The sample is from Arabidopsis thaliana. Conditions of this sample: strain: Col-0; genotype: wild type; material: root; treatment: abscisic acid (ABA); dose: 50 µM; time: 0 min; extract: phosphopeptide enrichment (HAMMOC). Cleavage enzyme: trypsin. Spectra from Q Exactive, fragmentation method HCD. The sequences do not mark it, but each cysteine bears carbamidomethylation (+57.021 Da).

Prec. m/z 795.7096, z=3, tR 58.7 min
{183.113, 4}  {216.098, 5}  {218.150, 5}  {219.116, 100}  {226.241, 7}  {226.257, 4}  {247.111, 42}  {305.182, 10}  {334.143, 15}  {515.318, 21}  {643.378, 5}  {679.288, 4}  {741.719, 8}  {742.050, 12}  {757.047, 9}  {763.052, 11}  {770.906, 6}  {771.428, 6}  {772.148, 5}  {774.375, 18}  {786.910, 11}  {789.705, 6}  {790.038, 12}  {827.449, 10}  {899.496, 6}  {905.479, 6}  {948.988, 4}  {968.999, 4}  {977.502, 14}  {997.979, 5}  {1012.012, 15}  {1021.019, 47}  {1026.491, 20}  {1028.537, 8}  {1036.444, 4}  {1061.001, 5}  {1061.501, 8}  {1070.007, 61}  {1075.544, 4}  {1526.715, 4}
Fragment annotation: 218.150 (y2), 305.182 (y3), 515.318 (y5), 643.378 (y6), 899.496 (y8), 1028.537 (y9), 770.906 (y13++), 827.449 (y14++), 997.979 (y17++), 1026.491 (y18++), 1070.007 (y19++), 247.111 (b2), 334.143 (b3), 679.288 (b12++), 905.479 (y16-H3PO4++), 948.988 (y17-H3PO4++), 977.502 (y18-H3PO4++), 1021.019 (y19-H3PO4++), 1061.001 (y19-H2O++), 1061.501 (y19-NH3++), 183.113 (b2-CH4SO), 219.116 (a2), 763.052 (parent-H3PO4+++), 774.375 (parent-CH4SO+++), 789.705 (parent-H2O+++), 790.038 (parent-NH3+++)
Top candidate: M[Oxidation]VSGSSS[Phospho]LREQVEQQQPLSAK
Probability: 50%
Next best: M[Oxidation]VSGSS[Phospho]SLREQVEQQQPLSAK (confidence 45%)
The peaks do not settle the modification site.